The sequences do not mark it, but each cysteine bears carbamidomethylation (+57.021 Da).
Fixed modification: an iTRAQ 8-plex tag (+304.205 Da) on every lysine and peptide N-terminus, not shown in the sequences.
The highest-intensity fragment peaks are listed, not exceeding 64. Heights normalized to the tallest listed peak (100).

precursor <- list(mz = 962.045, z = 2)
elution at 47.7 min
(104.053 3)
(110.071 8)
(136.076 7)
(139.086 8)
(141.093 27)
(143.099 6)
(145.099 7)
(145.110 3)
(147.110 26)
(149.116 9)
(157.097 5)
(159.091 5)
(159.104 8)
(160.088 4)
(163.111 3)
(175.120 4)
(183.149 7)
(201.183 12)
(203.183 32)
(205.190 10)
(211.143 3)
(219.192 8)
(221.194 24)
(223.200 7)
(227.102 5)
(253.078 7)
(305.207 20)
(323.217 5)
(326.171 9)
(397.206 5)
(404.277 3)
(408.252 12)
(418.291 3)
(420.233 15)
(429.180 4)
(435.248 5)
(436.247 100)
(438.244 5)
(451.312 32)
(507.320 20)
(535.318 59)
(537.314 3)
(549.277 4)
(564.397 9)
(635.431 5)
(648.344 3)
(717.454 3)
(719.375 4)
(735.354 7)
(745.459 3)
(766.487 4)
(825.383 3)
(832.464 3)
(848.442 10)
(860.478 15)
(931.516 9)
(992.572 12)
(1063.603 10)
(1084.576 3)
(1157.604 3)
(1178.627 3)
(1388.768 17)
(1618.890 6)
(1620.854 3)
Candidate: MVPIDAPEMALK (0.99)
Modified residues: only the fixed ones
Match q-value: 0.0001
From protein: Carboxypeptidase (C7M84_002022, A0A423TS39)
Protein positions: 262-273
Species: Penaeus vannamei
Precursor neutral mass: 1922.075 Da
Residues whose order the peaks leave open: P3-I4, P7-E8
Explained peaks: {"b1": 436.247, "b2": 535.318, "y1": 451.312, "a2": 507.320, "y10": 1388.768, "b5": 860.478, "a1": 408.252, "y6": 992.572, "y7": 1063.603, "PID internal": 326.171, "b6": 931.516, "y2": 564.397, "PI-CO internal": 183.149, "y3": 635.431, "PIDA internal": 397.206, "PE internal": 227.102, "APEM internal": 429.180, "y4": 766.487, "b8": 1157.604, "b4": 745.459, "y8": 1178.627, "a4": 717.454, "PI internal": 211.143, "imm. M": 104.053}

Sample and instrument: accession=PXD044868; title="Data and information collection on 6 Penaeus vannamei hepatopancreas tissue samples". The sample material stems from Penaeus vannamei. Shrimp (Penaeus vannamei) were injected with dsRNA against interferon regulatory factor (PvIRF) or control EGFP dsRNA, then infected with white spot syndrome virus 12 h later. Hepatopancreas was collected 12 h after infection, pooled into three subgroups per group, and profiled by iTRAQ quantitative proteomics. The sample: material: hepatopancreas; treatment: white spot syndrome virus infection; time: 12 h post infection. Peptides were generated by digestion with trypsin. The instrument was Q Exactive HF.